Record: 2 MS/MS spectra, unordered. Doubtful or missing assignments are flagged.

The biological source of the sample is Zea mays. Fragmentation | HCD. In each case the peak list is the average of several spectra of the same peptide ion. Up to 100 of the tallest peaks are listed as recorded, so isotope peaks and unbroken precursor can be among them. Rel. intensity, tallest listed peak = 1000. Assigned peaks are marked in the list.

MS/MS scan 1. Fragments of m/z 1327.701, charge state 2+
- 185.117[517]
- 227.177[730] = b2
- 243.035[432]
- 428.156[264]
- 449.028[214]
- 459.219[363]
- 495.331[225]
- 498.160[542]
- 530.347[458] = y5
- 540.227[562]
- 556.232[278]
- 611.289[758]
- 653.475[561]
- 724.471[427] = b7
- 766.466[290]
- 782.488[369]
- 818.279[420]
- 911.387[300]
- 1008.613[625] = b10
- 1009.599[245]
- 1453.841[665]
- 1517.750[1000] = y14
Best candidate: ILALIEAGNIEPSELIADM[+15.9949]DAQIAK
Match confidence: 60%

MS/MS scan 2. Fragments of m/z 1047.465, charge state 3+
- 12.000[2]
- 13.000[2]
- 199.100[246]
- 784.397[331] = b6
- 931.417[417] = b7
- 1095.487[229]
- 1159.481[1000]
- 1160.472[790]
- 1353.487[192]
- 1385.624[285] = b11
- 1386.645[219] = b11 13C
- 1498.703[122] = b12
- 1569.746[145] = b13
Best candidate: HLAEFWM[+15.9949]VEPEIAFANLQDDM[+15.9949]NC[+57.0215]AEK
Match confidence: 85%
Other contenders: HLAEFW[+15.9949]MVEPEIAFANLQDDM[+15.9949]NC[+57.0215]AEK - 5%
The fragments leave the site open.